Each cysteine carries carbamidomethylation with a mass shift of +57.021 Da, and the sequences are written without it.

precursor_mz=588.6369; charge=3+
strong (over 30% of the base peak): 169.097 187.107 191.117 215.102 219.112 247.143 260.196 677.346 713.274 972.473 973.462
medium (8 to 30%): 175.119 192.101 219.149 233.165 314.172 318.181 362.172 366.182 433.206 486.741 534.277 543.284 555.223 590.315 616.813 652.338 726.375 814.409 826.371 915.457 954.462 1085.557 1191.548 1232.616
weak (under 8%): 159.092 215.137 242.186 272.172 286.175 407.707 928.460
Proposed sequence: VDVFAFIGTHSGASDLK (99%)
Chemical formula: C80H122N20O25 | Theoretical neutral mass: 1762.8890 Da | Cleavages seen: 11 of 16 | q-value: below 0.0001 | Taxon: Pseudomonas aeruginosa | Precursor neutral mass: 1762.889 Da
Peak annotations: 187.11 is a2, 191.12 is int FA-CO, 215.10 is b2, 219.11 is int FA, 219.15 is int VF-CO, 242.19 is y2-H2O, 247.14 is int VF, 260.20 is y2, 286.18 is a3, 314.17 is b3, 318.18 is int VFA, 362.17 is int DVF, 366.18 is int FAF, 407.71 is y8(2+), 433.21 is int DVFA, 486.74 is y10(2+), 534.28 is y11-H2O(2+), 543.28 is y11(2+), 590.32 is y6, 616.81 is y12(2+), 652.34 is y13(2+), 677.35 is y7, 814.41 is y8, 915.46 is y9, 954.46 is y10-H2O, 972.47 is y10, 1085.56 is y11, 1232.62 is y12

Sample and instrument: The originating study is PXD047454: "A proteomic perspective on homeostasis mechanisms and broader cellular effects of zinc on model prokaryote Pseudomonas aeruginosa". Sample species: Pseudomonas aeruginosa PAO1. Proteins were digested with trypsin. The mass spectrometer was Q Exactive.